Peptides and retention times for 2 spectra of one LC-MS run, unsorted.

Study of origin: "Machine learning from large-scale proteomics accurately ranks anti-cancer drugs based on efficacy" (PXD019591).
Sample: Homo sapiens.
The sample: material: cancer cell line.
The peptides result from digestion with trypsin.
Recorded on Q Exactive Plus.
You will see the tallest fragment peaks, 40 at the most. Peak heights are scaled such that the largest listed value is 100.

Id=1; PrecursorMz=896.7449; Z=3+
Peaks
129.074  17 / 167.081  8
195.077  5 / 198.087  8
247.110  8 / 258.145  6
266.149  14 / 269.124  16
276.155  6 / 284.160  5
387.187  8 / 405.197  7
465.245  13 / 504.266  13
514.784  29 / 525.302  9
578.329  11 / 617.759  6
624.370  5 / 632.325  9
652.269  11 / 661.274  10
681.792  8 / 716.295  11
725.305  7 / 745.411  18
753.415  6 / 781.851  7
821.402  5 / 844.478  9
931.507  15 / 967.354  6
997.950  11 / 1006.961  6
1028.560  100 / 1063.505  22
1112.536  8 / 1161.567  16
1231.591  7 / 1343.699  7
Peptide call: GAAS[+79.9663]PVLQEDHC[+57.0215]DSLPSVLQVEEK
Estimated probability: 99%
Annotated peaks: 276.155 -> y2; 405.197 -> y3; 504.266 -> y4; 632.325 -> y5; 745.411 -> y6; 844.478 -> y7; 931.507 -> y8; 1028.560 -> y9; 514.784 -> y9^2; 1343.699 -> y12; 1006.961 -> y17^2; 1063.505 -> y18^2; 1161.567 -> y20^2; 258.145 -> y2-H2O; 387.187 -> y3-H2O; 997.950 -> y17-H2O^2; 1231.591 -> y22-H3PO4^2; 269.124 -> b4-H3PO4; 465.245 -> b6-H3PO4; 578.329 -> b7-H3PO4; 681.792 -> b13-H3PO4^2; 725.305 -> b14-H3PO4^2; 781.851 -> b15-H3PO4^2; 266.149 -> int(PSV-H2O); 284.160 -> int(PSV); 525.302 -> int(PSVLQ); 624.370 -> int(PSVLQV)
RT: 55.9 min

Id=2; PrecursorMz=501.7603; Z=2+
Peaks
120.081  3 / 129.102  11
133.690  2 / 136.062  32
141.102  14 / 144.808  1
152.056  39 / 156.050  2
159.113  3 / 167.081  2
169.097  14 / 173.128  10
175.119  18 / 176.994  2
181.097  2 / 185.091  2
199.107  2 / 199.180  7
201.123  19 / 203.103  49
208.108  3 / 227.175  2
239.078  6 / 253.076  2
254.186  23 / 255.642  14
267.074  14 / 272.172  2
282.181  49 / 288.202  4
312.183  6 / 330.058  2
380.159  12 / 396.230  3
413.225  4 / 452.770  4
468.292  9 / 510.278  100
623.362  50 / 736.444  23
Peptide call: S[+79.9663]VLLPTHR
Estimated probability: 99%
Annotated peaks: 175.119 -> y1; 413.225 -> y3; 510.278 -> y4; 255.642 -> y4^2; 623.362 -> y5; 736.444 -> y6; 267.074 -> b2; 380.159 -> b3; 169.097 -> b2-H3PO4; 282.181 -> b3-H3PO4; 239.078 -> a2; 452.770 -> p-H3PO4^2; 181.097 -> int(PT-H2O); 199.107 -> int(PT); 199.180 -> int(LL-CO); 227.175 -> int(LL)
RT: 37.0 min